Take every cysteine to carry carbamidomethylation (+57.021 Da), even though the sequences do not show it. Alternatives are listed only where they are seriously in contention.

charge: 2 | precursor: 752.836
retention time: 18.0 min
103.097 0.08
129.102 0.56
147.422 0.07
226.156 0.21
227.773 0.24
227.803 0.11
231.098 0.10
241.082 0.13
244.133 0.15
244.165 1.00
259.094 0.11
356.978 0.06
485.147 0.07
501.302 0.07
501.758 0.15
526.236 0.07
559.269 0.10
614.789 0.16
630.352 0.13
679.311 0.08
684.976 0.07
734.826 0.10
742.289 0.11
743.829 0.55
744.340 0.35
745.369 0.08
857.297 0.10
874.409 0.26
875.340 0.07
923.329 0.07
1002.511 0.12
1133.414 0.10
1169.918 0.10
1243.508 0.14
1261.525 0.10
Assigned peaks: {"244.165": "y2", "129.102": "y1-H2O", "743.829": "parent-H2O 2+", "874.409": "y7", "226.156": "y2-H2O", "614.789": "y10-H2O 2+", "501.758": "y8 2+", "1243.508": "b10-H2O", "630.352": "y5", "241.082": "b2-H2O", "1002.511": "y8", "259.094": "b2", "742.289": "b6-H2O", "1261.525": "b10", "1133.414": "b9", "231.098": "a2", "559.269": "y9 2+", "745.369": "y6", "679.311": "y11-H2O 2+", "501.302": "y4", "485.147": "b4-H2O", "875.340": "b7"}
Leading candidate: EEEDKEDEEKPK [0.99]
Modified residues: none
Molecular formula: C61H97N15O29
Theoretical neutral mass: 1503.6577 Da
Explained intensity: 74%
Protein match: Heat shock protein HSP 90-beta (Hsp90ab1, P11499)
Species: Mus musculus

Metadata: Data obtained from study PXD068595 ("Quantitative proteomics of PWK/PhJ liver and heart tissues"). Taxon: Mus musculus. The sample: strain: PWK/PhJ; material: heart. Protein cleavage by trypsin. Instrument and fragmentation method: Orbitrap Exploris 480, HCD.